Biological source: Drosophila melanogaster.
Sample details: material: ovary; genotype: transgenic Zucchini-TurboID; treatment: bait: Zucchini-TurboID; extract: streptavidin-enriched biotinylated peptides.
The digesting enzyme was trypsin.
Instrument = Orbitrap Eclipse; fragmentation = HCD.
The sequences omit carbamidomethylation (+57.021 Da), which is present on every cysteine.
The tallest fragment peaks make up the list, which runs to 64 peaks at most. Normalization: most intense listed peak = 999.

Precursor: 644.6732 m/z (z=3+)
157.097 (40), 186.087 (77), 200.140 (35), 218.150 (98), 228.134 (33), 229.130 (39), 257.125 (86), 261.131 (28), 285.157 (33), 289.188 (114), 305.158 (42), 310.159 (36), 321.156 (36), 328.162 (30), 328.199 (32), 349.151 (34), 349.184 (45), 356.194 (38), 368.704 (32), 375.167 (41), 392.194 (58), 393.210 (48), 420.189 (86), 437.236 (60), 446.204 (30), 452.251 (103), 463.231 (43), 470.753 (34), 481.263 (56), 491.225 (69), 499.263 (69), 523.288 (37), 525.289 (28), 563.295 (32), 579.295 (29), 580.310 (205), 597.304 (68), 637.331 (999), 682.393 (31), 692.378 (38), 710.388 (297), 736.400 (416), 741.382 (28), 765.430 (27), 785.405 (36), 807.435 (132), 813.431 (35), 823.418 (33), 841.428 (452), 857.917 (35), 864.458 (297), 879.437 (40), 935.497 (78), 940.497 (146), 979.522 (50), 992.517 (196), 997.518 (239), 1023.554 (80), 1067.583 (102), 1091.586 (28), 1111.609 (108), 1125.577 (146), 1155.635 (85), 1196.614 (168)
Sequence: KAFSYLMVGAGAVGGAYAAK, high
Molecular formula: C89H138N22O24S; Error: +0.1 ppm; Backbone bonds with an ion: 15 of 19; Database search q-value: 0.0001; Precursor neutral mass: 1930.998 Da
Ion assignments:
637.331  y7
841.428  b7
736.400  y8
864.458  y10
710.388  b6
997.518  b9
580.310  y6
992.517  y12
1196.614  b12
940.497  b8
1125.577  b11
807.435  y9
289.188  y3
452.251  y4
218.150  y2
257.125  internal GAGA
935.497  y11
186.087  internal GAG
499.263  b9^2+
597.304  b5
157.097  internal VG
692.378  b6-H2O
523.288  y5
200.140  b2
813.431  a7
349.151  internal GGAY
470.753  b8^2+
285.157  internal VGAG
823.418  b7-H2O
228.134  internal VGA
563.295  b11^2+
368.704  y8^2+
682.393  a6
579.295  b5-H2O
741.382  y16-NH3^2+
1091.586  y13